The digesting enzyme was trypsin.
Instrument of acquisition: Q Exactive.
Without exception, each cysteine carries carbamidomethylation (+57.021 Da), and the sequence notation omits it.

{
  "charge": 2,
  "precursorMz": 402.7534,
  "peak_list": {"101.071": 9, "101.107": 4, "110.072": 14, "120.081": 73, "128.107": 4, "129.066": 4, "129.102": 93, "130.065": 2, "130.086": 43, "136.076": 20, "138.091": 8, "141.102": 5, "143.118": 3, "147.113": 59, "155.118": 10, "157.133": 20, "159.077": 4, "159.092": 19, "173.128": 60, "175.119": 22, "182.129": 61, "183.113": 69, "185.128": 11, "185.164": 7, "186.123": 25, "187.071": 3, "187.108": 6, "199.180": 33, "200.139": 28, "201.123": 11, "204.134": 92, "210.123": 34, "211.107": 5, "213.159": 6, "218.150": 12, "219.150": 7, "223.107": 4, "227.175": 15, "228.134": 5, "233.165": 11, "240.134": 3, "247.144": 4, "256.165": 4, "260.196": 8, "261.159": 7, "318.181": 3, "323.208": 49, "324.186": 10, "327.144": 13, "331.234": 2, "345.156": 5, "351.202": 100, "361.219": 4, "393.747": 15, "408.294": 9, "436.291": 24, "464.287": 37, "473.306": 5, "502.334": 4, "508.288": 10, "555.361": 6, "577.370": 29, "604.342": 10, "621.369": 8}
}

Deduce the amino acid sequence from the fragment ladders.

The 2+ precursor at m/z 402.7534 corresponds to a neutral mass of 803.492 Da.

y-ion series, C-terminus onward, starting at 19.018 (water plus a proton):
y1 147.113: +128.095 = K
y2 204.134: +57.021 = G
y3 351.202: +147.068 = F
y4 464.287: +113.085 = L/I
y5 577.370: +113.083 = L/I
MH+ exceeds the last y ion by 227.13, corresponding to a gap that may be A + R, or L/I + N, or Q + V (this step gives no order)

Partial sequence: [227.13]LLFGK. Read L as L or I.

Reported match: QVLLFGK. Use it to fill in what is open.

QV weighs 227.127, for the gap of 227.13.
Total: 803.491 Da calculated, 803.492 Da from the precursor.

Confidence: secure, 99%
Fragment matches: {"a1": 101.071, "immonium K": 101.107, "immonium F": 120.081, "y1-H2O": 129.102, "y1-NH3": 130.086, "y1": 147.113, "int VL-CO": 185.164, "y2-H2O": 186.123, "y2-NH3": 187.108, "int LL-CO": 199.180, "a2": 200.139, "y2": 204.134, "b2-H2O": 210.123, "b2-NH3": 211.107, "int VL": 213.159, "int LL": 227.175, "b2": 228.134, "int LF-CO": 233.165, "int LF": 261.159, "int LFG": 318.181, "b3-H2O": 323.208, "y3": 351.202, "precursor-H2O²⁺": 393.747, "b4-H2O": 436.291, "y4": 464.287, "y5": 577.370}